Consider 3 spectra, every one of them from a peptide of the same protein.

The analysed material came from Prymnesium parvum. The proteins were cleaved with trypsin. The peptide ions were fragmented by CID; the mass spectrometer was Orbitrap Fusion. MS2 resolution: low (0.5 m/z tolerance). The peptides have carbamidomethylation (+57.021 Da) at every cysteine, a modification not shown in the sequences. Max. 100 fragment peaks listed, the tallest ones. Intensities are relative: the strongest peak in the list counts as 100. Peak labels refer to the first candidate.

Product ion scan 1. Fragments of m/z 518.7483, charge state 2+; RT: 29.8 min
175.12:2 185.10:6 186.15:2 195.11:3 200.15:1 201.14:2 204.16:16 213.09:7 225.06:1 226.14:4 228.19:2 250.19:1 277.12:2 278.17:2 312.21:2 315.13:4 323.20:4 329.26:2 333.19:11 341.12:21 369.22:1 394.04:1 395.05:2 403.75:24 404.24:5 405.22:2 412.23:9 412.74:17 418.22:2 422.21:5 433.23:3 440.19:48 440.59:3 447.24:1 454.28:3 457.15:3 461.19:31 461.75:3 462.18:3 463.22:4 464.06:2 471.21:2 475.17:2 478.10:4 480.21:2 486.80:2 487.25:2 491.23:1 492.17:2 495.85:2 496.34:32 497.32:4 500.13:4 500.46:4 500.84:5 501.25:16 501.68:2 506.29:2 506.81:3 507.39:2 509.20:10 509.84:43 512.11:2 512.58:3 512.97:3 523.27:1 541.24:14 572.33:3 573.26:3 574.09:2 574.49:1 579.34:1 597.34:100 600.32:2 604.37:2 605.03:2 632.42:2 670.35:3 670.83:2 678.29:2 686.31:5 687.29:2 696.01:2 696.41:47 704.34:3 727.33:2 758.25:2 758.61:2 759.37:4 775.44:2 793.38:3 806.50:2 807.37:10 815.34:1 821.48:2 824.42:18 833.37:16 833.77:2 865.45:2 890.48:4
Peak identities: 204.16 y2 +GK | 333.19 y3 +E | 496.34 y4 +Y | 597.34 y5 +T | 696.41 y6 +V | 824.42 y7 +Q | 412.74 y7²⁺ | 461.19 y8²⁺ +P | 213.09 b2 +DP | 341.12 b3 +Q | 440.19 b4 +V | 541.24 b5 +T | 704.34 b6 +Y | 833.37 b7 +E | 890.48 b8 +G | 315.13 y3-H2O | 806.50 y7-H2O | 807.37 y7-NH3 | 403.75 y7-H2O²⁺ | 195.11 b2-H2O | 323.20 b3-H2O | 422.21 b4-H2O | 686.31 b6-H2O | 185.10 a2 | 412.23 a4 | 509.84 parent-H2O²⁺ | 497.32 y4+i
Match: DPQVTYEGK
P(correct): 99%

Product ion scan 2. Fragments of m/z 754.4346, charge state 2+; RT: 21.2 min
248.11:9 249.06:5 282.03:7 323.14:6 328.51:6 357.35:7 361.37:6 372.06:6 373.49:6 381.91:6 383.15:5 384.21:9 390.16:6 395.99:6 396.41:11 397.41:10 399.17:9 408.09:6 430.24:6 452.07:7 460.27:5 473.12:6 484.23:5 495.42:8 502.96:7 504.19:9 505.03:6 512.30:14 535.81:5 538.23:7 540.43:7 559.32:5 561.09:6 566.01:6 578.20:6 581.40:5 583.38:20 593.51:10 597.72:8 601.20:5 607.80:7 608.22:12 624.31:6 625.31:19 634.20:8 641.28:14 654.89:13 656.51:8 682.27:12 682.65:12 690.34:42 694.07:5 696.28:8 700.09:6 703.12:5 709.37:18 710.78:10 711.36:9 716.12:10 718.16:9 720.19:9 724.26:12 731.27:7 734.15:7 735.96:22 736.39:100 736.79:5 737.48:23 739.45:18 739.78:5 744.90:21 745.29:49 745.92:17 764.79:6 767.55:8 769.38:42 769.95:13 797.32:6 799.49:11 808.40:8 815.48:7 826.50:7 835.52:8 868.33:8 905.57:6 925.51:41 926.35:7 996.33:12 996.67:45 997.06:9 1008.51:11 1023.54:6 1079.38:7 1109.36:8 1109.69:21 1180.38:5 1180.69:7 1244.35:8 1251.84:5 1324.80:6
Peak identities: 372.06 y4 | 625.31 y6 +PR | 682.27 y7 +G | 769.38 y8 +S | 925.51 y10 +GV | 996.67 y11 +A | 1109.69 y12 +I | 1180.69 y13 +A | 654.89 y14²⁺ +Q | 690.34 y15²⁺ +A | 399.17 b4 | 512.30 b5 +I | 583.38 b6 +A | 739.45 b8 +GV | 826.50 b9 +S | 495.42 b5-NH3 | 808.40 b9-H2O | 484.23 a5 | 745.29 parent-H2O²⁺ | 926.35 y10+i
Match: KAQAIAGVSGPRPAGK
P(correct): 99%

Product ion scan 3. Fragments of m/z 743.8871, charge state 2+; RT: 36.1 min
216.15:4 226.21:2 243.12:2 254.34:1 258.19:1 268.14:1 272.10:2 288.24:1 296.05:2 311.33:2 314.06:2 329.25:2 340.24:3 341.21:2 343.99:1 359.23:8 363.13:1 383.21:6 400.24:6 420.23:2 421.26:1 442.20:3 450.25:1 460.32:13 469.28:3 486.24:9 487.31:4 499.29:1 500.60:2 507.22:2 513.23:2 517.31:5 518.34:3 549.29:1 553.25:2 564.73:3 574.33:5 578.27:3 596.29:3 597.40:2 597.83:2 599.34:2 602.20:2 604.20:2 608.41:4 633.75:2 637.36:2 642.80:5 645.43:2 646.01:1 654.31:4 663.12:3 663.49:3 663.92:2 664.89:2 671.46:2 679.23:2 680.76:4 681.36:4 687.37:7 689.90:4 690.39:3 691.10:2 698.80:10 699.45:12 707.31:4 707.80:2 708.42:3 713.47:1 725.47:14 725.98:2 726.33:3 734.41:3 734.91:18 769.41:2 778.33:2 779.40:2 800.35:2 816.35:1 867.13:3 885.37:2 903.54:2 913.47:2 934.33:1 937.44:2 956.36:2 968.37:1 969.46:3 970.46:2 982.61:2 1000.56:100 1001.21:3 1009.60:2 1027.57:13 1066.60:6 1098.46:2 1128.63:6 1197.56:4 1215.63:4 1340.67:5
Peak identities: 460.32 y4 | 574.33 y5 +N | 687.37 y6 +L | 903.54 y8 +SE | 1000.56 y9 +P | 1128.63 y10 +K | 1215.63 y11 +S | 608.41 y11²⁺ | 359.23 b4 | 487.31 b5 +K | 913.47 b9 | 1027.57 b10 +N | 1340.67 b13 +PSE | 442.20 y4-H2O | 885.37 y8-H2O | 982.61 y9-H2O | 1197.56 y11-H2O | 699.45 y13-H2O²⁺ | 469.28 b5-H2O | 654.31 b7-NH3 | 734.91 parent-H2O²⁺
Match: ASLSKPSELNPSEK
P(correct): 99%

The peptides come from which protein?
Nucleoside-diphosphate kinase (AB1Y20_013853, A0AB34IGK2).

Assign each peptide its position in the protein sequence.
DPQVTYEGK (194-202), KAQAIAGVSGPRPAGK (221-236), ASLSKPSELNPSEK (295-308).

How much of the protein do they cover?
A total of 39 of 413 residues (9%).